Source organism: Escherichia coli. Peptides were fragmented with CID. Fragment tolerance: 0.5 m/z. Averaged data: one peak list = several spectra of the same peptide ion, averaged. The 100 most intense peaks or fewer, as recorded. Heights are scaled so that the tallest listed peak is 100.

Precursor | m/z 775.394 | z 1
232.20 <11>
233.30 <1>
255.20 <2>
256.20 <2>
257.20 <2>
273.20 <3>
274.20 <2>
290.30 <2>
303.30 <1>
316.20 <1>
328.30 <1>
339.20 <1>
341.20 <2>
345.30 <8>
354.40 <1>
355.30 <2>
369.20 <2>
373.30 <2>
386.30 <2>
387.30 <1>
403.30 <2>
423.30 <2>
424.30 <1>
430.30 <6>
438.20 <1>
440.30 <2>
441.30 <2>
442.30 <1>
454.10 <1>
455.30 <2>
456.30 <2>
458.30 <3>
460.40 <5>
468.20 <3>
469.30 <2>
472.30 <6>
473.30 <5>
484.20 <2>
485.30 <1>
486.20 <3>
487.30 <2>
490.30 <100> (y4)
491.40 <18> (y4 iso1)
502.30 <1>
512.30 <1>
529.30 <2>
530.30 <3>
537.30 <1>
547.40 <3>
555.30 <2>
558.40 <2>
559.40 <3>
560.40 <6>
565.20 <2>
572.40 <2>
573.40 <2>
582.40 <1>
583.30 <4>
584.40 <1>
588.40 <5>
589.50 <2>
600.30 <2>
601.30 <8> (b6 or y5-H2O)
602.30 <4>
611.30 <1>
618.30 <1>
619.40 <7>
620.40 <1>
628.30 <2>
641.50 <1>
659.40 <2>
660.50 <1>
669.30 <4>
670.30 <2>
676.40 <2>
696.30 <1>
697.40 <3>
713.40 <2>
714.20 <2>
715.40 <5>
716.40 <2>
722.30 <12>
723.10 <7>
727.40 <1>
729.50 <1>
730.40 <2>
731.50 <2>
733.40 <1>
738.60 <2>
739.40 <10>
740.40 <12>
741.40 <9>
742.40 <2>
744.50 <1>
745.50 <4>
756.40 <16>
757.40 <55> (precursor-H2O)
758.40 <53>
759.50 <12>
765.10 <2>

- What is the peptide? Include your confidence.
  VGESLDR
Confidence: almost certain, 99%
Runners-up: nothing close

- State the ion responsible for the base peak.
  You are looking at y4 at m/z 490.30, which corresponds to the last 4 residues (SLDR), charge 1+.

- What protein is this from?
  Outer membrane protein assembly factor BamA (bamA, P0A940), residues 121 to 127.